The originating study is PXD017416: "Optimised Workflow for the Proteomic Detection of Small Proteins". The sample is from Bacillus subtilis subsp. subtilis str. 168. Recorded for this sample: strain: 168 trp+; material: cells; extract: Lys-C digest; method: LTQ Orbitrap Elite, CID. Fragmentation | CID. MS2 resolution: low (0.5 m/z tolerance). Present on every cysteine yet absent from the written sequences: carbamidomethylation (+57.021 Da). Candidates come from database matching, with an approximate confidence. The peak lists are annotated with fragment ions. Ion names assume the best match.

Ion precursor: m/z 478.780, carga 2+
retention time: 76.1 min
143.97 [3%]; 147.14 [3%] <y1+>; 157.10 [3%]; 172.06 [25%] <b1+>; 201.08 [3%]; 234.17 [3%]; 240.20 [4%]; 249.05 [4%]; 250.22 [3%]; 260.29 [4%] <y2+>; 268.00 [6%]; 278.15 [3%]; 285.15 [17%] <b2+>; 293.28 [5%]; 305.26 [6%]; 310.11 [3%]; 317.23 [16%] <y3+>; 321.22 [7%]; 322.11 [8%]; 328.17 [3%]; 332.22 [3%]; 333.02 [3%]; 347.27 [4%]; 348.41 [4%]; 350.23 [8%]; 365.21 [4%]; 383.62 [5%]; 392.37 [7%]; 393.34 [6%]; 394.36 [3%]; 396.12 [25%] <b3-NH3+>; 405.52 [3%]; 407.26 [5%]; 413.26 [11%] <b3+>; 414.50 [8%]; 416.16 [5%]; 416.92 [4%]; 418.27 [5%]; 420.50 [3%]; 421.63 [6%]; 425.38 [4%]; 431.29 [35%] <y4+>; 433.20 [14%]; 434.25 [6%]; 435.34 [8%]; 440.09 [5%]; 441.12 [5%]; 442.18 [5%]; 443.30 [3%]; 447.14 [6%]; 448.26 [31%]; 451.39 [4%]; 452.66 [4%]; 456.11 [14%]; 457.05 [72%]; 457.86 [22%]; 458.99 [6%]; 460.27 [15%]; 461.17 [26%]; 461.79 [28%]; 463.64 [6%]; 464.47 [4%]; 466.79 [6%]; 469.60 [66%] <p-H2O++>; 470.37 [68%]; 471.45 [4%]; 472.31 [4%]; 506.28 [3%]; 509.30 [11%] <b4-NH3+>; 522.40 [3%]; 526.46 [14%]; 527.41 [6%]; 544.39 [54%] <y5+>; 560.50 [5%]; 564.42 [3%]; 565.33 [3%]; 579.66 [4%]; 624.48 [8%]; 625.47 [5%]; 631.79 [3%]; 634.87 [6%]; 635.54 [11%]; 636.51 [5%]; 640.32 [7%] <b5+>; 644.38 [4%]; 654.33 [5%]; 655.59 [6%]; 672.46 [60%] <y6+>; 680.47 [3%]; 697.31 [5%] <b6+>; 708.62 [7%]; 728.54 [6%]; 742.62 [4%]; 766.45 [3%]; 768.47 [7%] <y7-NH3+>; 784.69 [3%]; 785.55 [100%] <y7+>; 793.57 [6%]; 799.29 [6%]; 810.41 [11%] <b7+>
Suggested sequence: (carb)-QIQLNGLK (strong, 85%)
Modified residues: carbamylation on the N-terminus; Monoisotopic mass: 955.5451 Da; Matched intensity: 41%; Cleavages seen: 7 of 7; From protein: Probable flavodoxin 1 (ykuN, O34737); Protein positions: 77-84; Species: Bacillus subtilis